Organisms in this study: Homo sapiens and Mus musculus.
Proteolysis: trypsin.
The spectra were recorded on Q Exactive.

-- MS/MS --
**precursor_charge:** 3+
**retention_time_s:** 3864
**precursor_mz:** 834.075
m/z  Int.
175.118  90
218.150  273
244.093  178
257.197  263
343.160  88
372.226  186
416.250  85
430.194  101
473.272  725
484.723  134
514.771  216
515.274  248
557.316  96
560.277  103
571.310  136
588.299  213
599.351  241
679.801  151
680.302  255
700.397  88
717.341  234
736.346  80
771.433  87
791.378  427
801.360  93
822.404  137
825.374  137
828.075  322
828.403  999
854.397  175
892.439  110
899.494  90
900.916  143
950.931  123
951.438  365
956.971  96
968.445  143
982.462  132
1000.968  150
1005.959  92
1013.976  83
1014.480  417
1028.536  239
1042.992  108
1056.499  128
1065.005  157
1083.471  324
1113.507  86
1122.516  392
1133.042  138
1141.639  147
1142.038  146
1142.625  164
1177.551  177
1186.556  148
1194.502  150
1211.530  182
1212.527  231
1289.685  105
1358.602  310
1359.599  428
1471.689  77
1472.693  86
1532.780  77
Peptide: KKDQVTAQEIFQ(+0.98)DNHEDGPTAK - 25%; else KKDQVTAQEIFQDNHEDGPTAK selected as M+1 - 15%; else KKDQVTAQ(+0.98)EIFQDNHEDGPTAK - 5%; else something else - 55%
Interpreted peaks for the first candidate: y2 at 218.150, y4 at 416.250, y5 at 473.272, y6 at 588.299, y7 at 717.341, y8 at 854.397, y9 at 968.445, y9²⁺ at 484.723, y10 at 1083.471, y11 at 1212.527, y12 at 1359.599, y12²⁺ at 680.302, y13 at 1472.693, y14²⁺ at 801.360, y16²⁺ at 900.916, y17²⁺ at 951.438, y18²⁺ at 1000.968, y19²⁺ at 1065.005, y20²⁺ at 1122.516, y21²⁺ at 1186.556, y21³⁺ at 791.378, b2 at 257.197, b3 at 372.226, b5 at 599.351, b6 at 700.397, b7 at 771.433, b8 at 899.494, b9 at 1028.536, b9²⁺ at 514.771, b10 at 1141.639, b10²⁺ at 571.310, b13 at 1532.780, b15²⁺ at 892.439, b16²⁺ at 956.971, b17²⁺ at 1014.480, b18²⁺ at 1042.992, b20²⁺ at 1142.038, b21²⁺ at 1177.551, y11-H2O at 1194.502, y19-NH3²⁺ at 1056.499, y20-H2O²⁺ at 1113.507, b17-NH3²⁺ at 1005.959, b20-H2O²⁺ at 1133.042, prec-H2O³⁺ at 828.075, prec-NH3³⁺ at 828.403, int(DQ) at 244.093, int(DQV) at 343.160, int(TAQE) at 430.194, b9²⁺+i at 515.274